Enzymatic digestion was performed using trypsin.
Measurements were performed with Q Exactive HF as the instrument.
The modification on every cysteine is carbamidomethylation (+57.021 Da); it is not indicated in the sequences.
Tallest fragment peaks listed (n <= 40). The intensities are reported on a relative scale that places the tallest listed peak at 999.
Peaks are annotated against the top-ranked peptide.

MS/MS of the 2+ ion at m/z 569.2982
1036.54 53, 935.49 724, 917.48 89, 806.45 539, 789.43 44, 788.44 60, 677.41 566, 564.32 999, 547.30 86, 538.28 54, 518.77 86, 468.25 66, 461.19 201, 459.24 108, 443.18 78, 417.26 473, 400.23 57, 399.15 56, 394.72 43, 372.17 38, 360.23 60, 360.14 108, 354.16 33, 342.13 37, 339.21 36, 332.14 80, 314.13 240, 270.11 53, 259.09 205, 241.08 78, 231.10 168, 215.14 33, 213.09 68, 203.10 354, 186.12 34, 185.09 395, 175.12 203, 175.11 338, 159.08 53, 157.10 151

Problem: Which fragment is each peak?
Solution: 175.11 is a2 | 175.12 is y1 | 185.09 is b2-H2O | 186.12 is internal GK | 203.10 is b2 | 213.09 is internal TQ[Deamidated]-H2O | 231.10 is internal TQ[Deamidated] | 241.08 is internal Q[Deamidated]E-H2O | 259.09 is internal Q[Deamidated]E | 314.13 is b3-H2O | 332.14 is b3 | 339.21 is y6²⁺ | 342.13 is internal TQ[Deamidated]E-H2O | 354.16 is internal Q[Deamidated]EI-H2O | 360.14 is internal TQ[Deamidated]E | 360.23 is y3 | 372.17 is internal Q[Deamidated]EI | 394.72 is y7-H2O²⁺ | 400.23 is y4-NH3 | 417.26 is y4 | 443.18 is b4-H2O | 459.24 is y8-H2O²⁺ | 461.19 is b4 | 468.25 is y8²⁺ | 518.77 is y9²⁺ | 547.30 is y5-NH3 | 564.32 is y5 | 677.41 is y6 | 788.44 is y7-H2O | 806.45 is y7 | 917.48 is y8-H2O | 935.49 is y8 | 1036.54 is y9

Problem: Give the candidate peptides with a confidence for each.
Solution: TTQ[Deamidated]EIFGGKR (0.99)

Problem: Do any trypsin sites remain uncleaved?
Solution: Yes; the enzyme missed 1, after K9.

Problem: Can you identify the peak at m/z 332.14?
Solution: For m/z 332.14, the assignment is b3: the first 3 residues (TTQ), charge 1+.

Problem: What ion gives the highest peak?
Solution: That's y5 at m/z 564.32, in other words the last 5 residues (FGGKR), charge 1+.